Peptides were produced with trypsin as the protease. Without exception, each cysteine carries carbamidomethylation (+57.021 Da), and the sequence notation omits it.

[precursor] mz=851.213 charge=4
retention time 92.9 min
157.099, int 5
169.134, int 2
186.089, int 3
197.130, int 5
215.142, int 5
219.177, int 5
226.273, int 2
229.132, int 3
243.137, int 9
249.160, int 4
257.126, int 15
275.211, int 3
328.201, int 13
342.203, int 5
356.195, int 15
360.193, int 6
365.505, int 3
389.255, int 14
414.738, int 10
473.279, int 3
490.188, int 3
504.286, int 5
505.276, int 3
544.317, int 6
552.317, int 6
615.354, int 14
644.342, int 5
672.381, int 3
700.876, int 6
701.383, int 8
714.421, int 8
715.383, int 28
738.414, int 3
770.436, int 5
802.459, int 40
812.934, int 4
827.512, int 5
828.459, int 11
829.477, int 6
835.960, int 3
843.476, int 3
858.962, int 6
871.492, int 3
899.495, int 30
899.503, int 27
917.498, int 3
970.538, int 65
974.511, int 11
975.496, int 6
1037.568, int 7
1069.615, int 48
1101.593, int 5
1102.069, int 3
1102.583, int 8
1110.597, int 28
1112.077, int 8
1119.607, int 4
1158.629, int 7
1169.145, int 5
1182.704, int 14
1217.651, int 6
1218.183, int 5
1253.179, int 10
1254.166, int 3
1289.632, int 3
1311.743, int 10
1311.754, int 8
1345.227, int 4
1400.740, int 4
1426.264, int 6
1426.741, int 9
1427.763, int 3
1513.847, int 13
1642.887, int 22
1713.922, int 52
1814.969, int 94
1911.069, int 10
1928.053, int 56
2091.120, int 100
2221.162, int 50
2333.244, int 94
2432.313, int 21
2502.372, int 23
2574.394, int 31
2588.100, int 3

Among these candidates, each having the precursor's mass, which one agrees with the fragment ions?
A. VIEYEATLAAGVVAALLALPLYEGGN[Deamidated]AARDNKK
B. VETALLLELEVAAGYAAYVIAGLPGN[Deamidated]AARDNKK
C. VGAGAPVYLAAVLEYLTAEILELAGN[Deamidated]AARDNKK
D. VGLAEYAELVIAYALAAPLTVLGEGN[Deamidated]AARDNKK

C

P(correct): 95%
Fragment matches: b2 = 157.099, PV-CO internal = 169.134, GAG internal = 186.089, PV internal = 197.130, LT internal = 215.142, LE internal = 243.137, GAGA internal = 257.126, y2 = 275.211, a5 = 328.201, VLE internal = 342.203, b5 = 356.195, PVY internal = 360.193, y3 = 389.255, PVYL internal = 473.279, y4 = 504.286, y14^3 = 505.276, PVYLA internal = 544.317, b7 = 552.317, PVYLAA internal = 615.354, y12^2 = 644.342, y13^2 = 700.876, y13^2 iso1 = 701.383, b8 = 715.383, y7 = 802.459, y15-H2O^2 = 812.934, b9 = 828.459, b10 = 899.495, y8 = 917.498, b11 = 970.538, y9 = 974.511, y19-NH3^2 = 1037.568, b12 = 1069.615, y32^3 = 1101.593, y20-NH3^2 = 1102.069, y20^2 = 1110.597, y11 = 1158.629, b13 = 1182.704, b14 = 1311.743, y13 = 1400.740, y14 = 1513.847, y15 = 1642.887, y16 = 1713.922, y17 = 1814.969, y18 = 1928.053, y19 = 2091.120, y21 = 2333.244, y22 = 2432.313, y24 = 2574.394